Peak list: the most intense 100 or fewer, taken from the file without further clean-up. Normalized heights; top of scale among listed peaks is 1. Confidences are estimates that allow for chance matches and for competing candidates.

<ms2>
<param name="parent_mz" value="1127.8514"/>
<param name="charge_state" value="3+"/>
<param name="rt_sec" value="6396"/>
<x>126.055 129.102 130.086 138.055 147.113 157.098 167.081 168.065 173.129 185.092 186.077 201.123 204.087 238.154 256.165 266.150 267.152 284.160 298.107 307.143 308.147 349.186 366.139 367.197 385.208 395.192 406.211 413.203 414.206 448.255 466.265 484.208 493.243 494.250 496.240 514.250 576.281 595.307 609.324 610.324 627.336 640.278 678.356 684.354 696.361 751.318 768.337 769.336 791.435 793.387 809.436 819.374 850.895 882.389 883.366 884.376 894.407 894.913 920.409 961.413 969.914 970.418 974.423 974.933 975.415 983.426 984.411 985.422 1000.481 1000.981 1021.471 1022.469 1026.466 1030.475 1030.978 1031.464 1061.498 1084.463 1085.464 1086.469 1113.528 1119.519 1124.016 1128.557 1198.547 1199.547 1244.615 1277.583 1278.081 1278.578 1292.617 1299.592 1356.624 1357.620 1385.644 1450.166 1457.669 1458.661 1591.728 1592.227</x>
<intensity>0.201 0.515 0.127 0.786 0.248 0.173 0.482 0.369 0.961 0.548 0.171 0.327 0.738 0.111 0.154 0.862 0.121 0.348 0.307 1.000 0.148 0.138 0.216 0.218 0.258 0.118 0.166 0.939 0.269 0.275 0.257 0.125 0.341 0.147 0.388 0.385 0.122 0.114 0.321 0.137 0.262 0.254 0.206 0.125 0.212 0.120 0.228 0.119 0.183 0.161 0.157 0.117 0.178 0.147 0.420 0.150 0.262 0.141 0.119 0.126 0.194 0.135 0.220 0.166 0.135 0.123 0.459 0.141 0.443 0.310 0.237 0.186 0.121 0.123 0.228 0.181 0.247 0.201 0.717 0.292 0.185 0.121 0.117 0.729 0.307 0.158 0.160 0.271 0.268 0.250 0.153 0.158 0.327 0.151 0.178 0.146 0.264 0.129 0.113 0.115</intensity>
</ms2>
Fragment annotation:
147.113	y1
307.143	y2
406.211	y3
493.243	y4
640.278	y5
768.337	y6
882.389	y7
983.426	y8
1030.475	y18++
201.123	b2
385.208	b4
129.102	y1-H2O
130.086	y1-NH3
576.281	y5-CH4SO
751.318	y6-NH3
1021.471	y18-H2O++
367.197	b4-H2O
466.265	b5-H2O
595.307	b6-H2O
696.361	b7-H2O
809.436	b8-H2O
173.129	a2
266.150	int PSV-H2O
284.160	int PSV
413.203	int PSVE
514.250	int PSVET
627.336	int PSVETL
267.152	int PSV-H2O isotope
308.147	y2 isotope
414.206	int PSVE isotope
494.250	y4 isotope
769.336	y6 isotope
1030.978	y18++ isotope
Suggested sequence: SLPSVETLGC[Trioxidation]TSVIC[Carbamidomethyl]SDKTGTLTTNQM[Oxidation]SVC[Carbamidomethyl]K
Est. probability: 0.80
Measured neutral mass: 3380.532 Da

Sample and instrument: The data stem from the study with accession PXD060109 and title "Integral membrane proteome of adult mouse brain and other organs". Derived from Mus musculus. The proteins had been digested by trypsin.